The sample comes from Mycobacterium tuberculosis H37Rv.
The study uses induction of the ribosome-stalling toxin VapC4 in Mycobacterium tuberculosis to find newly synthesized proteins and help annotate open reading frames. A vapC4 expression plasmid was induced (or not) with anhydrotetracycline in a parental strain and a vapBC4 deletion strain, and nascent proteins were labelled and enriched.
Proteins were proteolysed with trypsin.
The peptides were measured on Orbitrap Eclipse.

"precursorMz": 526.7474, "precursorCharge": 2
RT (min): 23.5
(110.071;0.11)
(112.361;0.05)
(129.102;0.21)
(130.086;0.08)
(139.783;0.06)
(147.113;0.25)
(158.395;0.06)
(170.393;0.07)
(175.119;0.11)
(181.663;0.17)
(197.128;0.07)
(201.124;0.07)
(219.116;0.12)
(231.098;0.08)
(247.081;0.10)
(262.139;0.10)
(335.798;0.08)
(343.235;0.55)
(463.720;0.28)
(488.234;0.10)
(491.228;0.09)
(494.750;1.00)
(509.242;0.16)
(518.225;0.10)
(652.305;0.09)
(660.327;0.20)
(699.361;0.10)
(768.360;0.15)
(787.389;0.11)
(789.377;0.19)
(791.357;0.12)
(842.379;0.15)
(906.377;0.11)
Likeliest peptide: RAMEVGM(ox)DK
How sure: likely
Other contenders: RAM(ox)EVGMDK (long shot)
The fragments leave the site open.
From protein: Chaperonin GroEL 1 (groEL1, P9WPE9); Protein positions: 13-21; Protein's organism: Mycobacterium tuberculosis
Assigned peaks, assuming the first: 129.102 [y(1)-H2O], 130.086 [y(1)-NH3], 147.113 [y(1)], 262.139 [y(2)], 488.234 [b(4)], 494.750 [prec-CH4SO(2+)], 518.225 [prec-NH3(2+)], 791.357 [b(7)], 842.379 [b(8)-CH4SO], 906.377 [b(8)]